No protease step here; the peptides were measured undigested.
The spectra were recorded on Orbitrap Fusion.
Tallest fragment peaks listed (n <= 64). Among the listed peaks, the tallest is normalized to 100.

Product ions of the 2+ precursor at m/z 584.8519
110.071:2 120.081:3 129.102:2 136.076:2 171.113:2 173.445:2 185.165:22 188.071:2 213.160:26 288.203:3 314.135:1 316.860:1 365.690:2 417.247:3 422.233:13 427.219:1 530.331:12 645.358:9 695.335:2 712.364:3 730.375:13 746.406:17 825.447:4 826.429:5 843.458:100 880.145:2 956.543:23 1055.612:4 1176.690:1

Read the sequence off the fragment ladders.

A neutral mass of 1167.689 Da follows from the precursor at m/z 584.8519 with charge 2+.

The y ions, taken from the C-terminus, build up from water plus a proton (19.018):
y2 288.203: +269.185 = a gap, perhaps L/I + R
y3 417.247: +129.044 = E
y4 530.331: +113.084 = L/I
y5 645.358: +115.027 = D
y6 746.406: +101.048 = T
y7 843.458: +97.052 = P
y8 956.543: +113.085 = L/I
y9 1055.612: +99.069 = V
Gap between the last y ion and the whole peptide (MH+): 113.08 = L/I

From these steps alone: LVLPTDLE(269.185 Da). Mass does not tell L from I, so L stands for either.

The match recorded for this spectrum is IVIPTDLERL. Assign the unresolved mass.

Gap 269.185 -> RL (269.185)
Whole peptide: calculated 1167.686 Da, measured 1167.689.

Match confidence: 0.99
Peak labels:
185.17  a_2+
213.16  b_2+
288.20  y_2+
314.14  int PTD
417.25  y_3+
422.23  y_7++
427.22  int IPTD
530.33  y_4+
645.36  y_5+
712.36  int PTDLER
746.41  y_6+
825.45  y_7-H2O+
826.43  y_7-NH3+
843.46  y_7+
956.54  y_8+
1055.61  y_9+